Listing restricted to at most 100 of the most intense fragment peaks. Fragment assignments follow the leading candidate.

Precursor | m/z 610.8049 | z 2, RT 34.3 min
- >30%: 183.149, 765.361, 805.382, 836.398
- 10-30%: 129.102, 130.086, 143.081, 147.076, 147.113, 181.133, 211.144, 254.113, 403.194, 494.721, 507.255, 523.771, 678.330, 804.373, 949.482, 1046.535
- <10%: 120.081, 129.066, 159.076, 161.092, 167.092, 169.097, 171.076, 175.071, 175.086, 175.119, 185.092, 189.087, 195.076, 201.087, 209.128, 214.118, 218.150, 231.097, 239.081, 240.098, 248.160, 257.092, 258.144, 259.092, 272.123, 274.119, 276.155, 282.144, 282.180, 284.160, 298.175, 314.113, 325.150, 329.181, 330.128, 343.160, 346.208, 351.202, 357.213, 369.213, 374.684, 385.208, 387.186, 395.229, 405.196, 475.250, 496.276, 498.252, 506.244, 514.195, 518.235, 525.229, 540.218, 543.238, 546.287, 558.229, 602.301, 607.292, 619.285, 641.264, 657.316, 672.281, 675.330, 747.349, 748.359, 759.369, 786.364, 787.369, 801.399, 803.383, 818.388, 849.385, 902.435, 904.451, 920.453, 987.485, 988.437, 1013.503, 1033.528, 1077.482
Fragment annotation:
836.40	y8
183.15	int(PI-CO)
765.36	y7
211.14	int(PI)
949.48	y9
523.77	y10^2
147.11	y1
147.08	a2
129.10	y1-H2O
254.11	b3-H2O
1046.54	y10
130.09	y1-NH3
678.33	y6
607.29	y5
282.18	int(PIA)
175.07	b2
506.24	y4
276.16	y2
818.39	y8-H2O
258.14	y2-H2O
272.12	b3
405.20	y3
369.21	int(SPIA)
185.09	int(SP)
387.19	y3-H2O
475.25	y9^2
357.21	a4
747.35	y7-H2O
159.08	int(AS)
385.21	b4
231.10	int(TE)
259.09	int(EE)
298.18	int(SPI)
Proposed sequence: SSPIASATTEEK, 0.99
PTMs: none; Formula: C50H85N13O22; Theoretical neutral mass: 1219.5932 Da; Error: +1.7 ppm; Explained intensity: 58%

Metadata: Material from Marchantia polymorpha was analysed. The digesting enzyme was trypsin. Measured on Orbitrap Exploris 480 (HCD).